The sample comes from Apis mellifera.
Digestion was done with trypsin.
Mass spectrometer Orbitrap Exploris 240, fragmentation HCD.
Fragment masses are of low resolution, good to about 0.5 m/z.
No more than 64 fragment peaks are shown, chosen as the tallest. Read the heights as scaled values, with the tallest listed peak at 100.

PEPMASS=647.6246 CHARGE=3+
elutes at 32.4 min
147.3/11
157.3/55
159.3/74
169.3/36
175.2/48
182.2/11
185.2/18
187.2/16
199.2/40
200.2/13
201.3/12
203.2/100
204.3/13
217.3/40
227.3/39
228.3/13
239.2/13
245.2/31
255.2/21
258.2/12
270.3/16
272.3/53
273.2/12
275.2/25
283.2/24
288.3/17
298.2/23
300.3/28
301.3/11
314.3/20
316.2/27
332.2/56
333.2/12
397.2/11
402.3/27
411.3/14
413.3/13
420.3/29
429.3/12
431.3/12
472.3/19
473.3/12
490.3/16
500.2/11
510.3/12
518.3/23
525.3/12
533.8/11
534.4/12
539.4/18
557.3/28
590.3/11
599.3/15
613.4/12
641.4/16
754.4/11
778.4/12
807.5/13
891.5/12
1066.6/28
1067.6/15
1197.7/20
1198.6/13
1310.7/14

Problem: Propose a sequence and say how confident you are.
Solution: SDEWILMSGDHIHHTY
Estimated confidence: secure

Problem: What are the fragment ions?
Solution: 182.2 is y1, 283.2 is y2, 420.3 is y3, 557.3 is y4, 807.5 is y6, 1066.6 is y9, 533.8 is y9^2, 1197.7 is y10, 599.3 is y10^2, 1310.7 is y11, 203.2 is b2, 332.2 is b3, 518.3 is b4, 510.3 is b9^2, 402.3 is y3-18, 539.4 is y4-18, 185.2 is b2-18, 314.3 is b3-18, 500.2 is b4-18, 613.4 is b5-18, 175.2 is a2, 490.3 is y8^2 or a4, 159.3 is W immonium, 1067.6 is y9+i, 1198.6 is y10+i

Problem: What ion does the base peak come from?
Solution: For m/z 203.2, the assignment is b2: the first 2 residues (SD), charge 1+.

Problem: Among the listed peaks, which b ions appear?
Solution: b2, b3, b4 and b9.